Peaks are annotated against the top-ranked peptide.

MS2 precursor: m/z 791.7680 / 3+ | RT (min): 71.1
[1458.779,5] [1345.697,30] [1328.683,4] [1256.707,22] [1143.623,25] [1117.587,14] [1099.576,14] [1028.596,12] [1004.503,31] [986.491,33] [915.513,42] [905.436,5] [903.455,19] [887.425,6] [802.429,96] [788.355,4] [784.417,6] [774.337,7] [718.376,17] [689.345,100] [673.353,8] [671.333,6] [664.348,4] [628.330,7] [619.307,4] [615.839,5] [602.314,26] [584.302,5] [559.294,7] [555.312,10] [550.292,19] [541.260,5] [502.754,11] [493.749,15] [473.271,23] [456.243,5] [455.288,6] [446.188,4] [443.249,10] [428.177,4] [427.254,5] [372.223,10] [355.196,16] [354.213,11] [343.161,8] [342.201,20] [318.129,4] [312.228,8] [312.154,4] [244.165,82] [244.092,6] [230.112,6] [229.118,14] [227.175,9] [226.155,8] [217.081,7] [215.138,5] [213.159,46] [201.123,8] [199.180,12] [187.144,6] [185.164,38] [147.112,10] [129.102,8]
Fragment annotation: 129.102 y1-H2O | 147.112 y1 | 185.164 a2 | 187.144 int TI-CO | 199.180 int IL-CO | 201.123 int LS | 213.159 b2 | 215.138 int TI | 217.081 int SE | 226.155 y2-H2O | 227.175 int IL | 229.118 int LD | 230.112 int QT | 244.092 int DQ | 244.165 y2 | 312.228 b3 | 318.129 int SET | 342.201 int ILD | 343.161 int VDQ | 354.213 y3-H2O | 355.196 y3-NH3 | 372.223 y3 | 427.254 b4 | 443.249 int TILD | 446.188 int SETQ | 455.288 int ILDL | 456.243 y4-NH3 | 473.271 y4 | 555.312 b5 | 584.302 y5-H2O | 602.314 y5 | 671.333 y6-H2O | 689.345 y6 | 718.376 b6 | 784.417 y7-H2O | 802.429 y7 | 903.455 b8 | 915.513 y8 | 986.491 b9-H2O | 1004.503 b9 | 1028.596 y9 | 1099.576 b10-H2O | 1117.587 b10 | 1143.623 y10 | 1256.707 y11 | 1345.697 b12 | 1458.779 b13
Top candidate: IVVDQYGQTILDLLLSETQPK
Assignment confidence: high
Mods: none | Elemental formula: C107H177N25O35 | Monoisotopic mass: 2372.2839 Da | Precursor mass error: -0.7 ppm | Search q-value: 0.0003 | Measured neutral mass: 2372.282 Da | Residues whose order the peaks leave open: I1-V2, G7-Q8

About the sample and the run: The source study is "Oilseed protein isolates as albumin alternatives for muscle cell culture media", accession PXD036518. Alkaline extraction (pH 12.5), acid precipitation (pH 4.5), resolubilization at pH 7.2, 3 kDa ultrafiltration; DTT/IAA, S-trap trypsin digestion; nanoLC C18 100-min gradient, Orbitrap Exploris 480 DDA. The sample: organism: Brassica napus; material: rapeseed protein isolate; extract: alkaline extraction, acid precipitation, soluble at pH 7.2, ultrafiltration 3 kDa. Cleavage enzyme: trypsin. For these measurements the instrument was Orbitrap Exploris 480 and fragmentation was done by HCD.